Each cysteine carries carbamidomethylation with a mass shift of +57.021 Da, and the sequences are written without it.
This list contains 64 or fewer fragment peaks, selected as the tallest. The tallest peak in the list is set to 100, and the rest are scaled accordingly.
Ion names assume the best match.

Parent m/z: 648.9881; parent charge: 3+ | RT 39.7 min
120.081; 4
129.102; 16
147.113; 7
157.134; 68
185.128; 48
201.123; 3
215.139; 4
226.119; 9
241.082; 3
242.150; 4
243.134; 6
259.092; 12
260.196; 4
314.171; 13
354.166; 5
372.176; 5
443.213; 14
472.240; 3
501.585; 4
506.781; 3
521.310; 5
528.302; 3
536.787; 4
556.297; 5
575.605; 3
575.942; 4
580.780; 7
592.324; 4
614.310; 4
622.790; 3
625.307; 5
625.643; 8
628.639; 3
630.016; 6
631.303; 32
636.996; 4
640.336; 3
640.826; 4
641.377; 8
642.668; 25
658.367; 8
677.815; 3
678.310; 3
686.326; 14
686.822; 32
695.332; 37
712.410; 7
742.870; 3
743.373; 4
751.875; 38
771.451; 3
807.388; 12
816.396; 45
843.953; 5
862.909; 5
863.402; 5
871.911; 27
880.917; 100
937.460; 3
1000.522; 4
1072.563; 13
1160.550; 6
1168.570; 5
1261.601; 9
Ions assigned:
120.08 immonium F
129.10 y1-H2O
147.11 y1
157.13 a2
185.13 b2
215.14 internal LE-CO
241.08 internal EE-H2O
242.15 internal IQ
243.13 internal LE
259.09 internal EE
260.20 y2
314.17 b3
354.17 internal LEE-H2O
372.18 internal LEE
443.21 b4
472.24 internal EIQT
521.31 y4
528.30 a5
556.30 b5
580.78 y9++
622.79 y10-NH3++
625.31 y15+++
625.64 y15+++ 13C
631.30 y10++
658.37 y5
686.33 y11-H2O++
686.82 y11-NH3++
695.33 y11++
742.87 y12-H2O++
743.37 y12-H2O++ 13C
751.88 y12++
771.45 y6
807.39 y13-H2O++
816.40 y13++
871.91 y14-H2O++
880.92 y14++
937.46 y15++
1000.52 y8
1160.55 y9
1261.60 y10
Sequence: ALEEIQTCNDIHNFLK
Confidence: very strong, 99%
Theoretical neutral mass: 1943.9411 Da
Neutral mass: 1943.942 Da
Residues the ladder does not order: N9-D10, N13-F14

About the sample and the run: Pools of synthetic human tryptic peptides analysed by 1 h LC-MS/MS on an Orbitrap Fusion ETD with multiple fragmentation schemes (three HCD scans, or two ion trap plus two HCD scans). The data were collected using HCD fragmentation. The sample consists of synthetic peptides.